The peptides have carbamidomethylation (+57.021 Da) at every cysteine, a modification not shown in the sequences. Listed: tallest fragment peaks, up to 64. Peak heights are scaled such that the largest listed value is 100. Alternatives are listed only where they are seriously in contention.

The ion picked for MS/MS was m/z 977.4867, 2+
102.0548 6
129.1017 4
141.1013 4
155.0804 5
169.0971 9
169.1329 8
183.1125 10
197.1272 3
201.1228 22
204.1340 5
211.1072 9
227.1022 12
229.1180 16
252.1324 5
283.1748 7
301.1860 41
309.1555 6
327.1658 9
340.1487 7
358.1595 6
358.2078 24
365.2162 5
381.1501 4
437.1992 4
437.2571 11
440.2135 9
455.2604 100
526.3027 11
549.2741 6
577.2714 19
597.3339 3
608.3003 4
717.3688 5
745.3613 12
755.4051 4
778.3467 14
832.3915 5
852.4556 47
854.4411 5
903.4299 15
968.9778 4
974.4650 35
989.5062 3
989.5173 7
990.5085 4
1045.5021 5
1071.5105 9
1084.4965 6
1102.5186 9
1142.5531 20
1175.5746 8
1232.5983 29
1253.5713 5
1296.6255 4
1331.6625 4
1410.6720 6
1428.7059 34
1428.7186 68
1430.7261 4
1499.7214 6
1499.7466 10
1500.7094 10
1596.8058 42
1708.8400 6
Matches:
1. EVEPAPVGGEHPSAAAPGPGK	99%
Mods: none
Mass error: -0.2 ppm
Intensity explained: 74%
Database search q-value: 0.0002
Peaks accounted for: y5 = 455.2604, y16 = 1428.7186, y10 = 852.4556, y18 = 1596.8058, y3 = 301.1860, y14 = 1232.5983, y4 = 358.2078, a2 = 201.1228, int PVGGEH = 577.2714, b2 = 229.1180, int EP = 227.1022, y6 = 526.3027, y17 = 1499.7466, int PA = 169.0971, b11 = 1102.5186, int PSAA = 327.1658, b2-H2O = 211.1072, int PVGGE = 440.2135, y13 = 1175.5746, int PV-CO = 169.1329, y3-H2O = 283.1748, y11 = 989.5173, b3-H2O = 340.1487, a1 = 102.0548, b11-H2O = 1084.4965, b3 = 358.1595, b16 = 1499.7214, b15-H2O = 1410.6720, y19-NH3 = 1708.8400, int PGPG = 309.1555, y2 = 204.1340, int PAPV = 365.2162, int PGP = 252.1324, int PG = 155.0804, int GGEH = 381.1501, int PA-CO = 141.1013, y1-H2O = 129.1017, y15 = 1331.6625, y9 = 755.4051, b4-H2O = 437.1992, precursor-NH3(2+) = 968.9778, y7 = 597.3339, int PV = 197.1272

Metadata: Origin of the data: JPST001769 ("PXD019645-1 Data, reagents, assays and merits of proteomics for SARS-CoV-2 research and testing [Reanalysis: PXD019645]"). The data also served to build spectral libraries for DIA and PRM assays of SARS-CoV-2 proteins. The sample was digested using trypsin. Source instrument: Orbitrap Fusion Lumos.